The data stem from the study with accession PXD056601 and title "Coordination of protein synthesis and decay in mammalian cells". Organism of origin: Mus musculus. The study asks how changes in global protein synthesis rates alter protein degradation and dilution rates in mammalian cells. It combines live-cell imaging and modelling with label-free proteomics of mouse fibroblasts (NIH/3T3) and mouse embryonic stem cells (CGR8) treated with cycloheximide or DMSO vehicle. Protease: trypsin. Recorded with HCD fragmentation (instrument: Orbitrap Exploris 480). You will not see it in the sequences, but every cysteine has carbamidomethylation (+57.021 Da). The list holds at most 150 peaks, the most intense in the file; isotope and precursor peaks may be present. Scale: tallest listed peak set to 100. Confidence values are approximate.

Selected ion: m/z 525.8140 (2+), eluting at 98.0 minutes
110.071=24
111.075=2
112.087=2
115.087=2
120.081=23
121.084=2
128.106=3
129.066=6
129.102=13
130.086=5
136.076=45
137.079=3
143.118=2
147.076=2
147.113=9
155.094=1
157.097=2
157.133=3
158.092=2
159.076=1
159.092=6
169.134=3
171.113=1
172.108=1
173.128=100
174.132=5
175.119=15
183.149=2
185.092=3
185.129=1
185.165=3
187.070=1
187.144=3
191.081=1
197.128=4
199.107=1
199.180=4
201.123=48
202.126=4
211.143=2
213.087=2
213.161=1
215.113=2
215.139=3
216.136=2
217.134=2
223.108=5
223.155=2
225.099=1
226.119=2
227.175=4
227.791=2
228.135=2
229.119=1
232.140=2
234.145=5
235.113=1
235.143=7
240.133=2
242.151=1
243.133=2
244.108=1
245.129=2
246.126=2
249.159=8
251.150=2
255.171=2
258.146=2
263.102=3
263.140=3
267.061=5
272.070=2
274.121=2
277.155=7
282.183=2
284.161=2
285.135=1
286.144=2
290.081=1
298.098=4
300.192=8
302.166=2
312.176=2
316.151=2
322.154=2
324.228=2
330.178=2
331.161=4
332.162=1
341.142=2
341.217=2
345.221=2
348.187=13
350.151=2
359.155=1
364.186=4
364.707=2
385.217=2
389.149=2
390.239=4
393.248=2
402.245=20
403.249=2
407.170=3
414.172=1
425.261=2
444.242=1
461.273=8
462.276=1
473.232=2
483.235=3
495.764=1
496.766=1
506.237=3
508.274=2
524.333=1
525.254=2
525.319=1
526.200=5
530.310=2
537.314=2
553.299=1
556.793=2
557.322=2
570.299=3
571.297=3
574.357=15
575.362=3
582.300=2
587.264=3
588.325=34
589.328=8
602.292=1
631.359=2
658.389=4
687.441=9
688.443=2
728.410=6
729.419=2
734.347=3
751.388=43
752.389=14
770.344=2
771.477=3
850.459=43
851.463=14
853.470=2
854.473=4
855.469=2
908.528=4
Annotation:
- y1 +K, 147.11
- y2 +S, 234.15
- y3 +N, 348.19
- y4 +I, 461.27
- y5 +L, 574.36
- y6 +L, 687.44
- b2 +SL, 201.12
- b3 +Y, 364.19
- y1-H2O, 129.10
- y1-NH3, 130.09
- y2-H2O, 216.14
- y3-H2O, 330.18
- y3-NH3, 331.16
- y4-NH3, 444.24
- a2, 173.13
- int. LIN, 341.22
- int. LYL, 390.24
- imm(Y), 136.08
- imm(Y) iso1, 137.08
- a2 iso1, 174.13
- b2 iso1, 202.13
- y3-NH3 iso1, 332.16
- y4 iso1, 462.28
- y5 iso1, 575.36
- y6 iso1, 688.44
Candidate peptides:
* SLYLLINSK (confident, 99%)
Mods: none
Calculated mass: 1049.6121 Da
Precursor mass error: +1.3 ppm
Share of listed intensity explained: 37%
Bond coverage: 7 of 8
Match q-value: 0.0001
Species: Mus musculus
Residues the ladder does not order: S1-L2
Looks chimeric with: SIVYWGIGR, charge 2, m/z 525.79; its peaks: y1 175.12, y2 232.14, b3 300.19, y3 345.22, y4 402.25, y5 588.33, y6 751.39, y7 850.46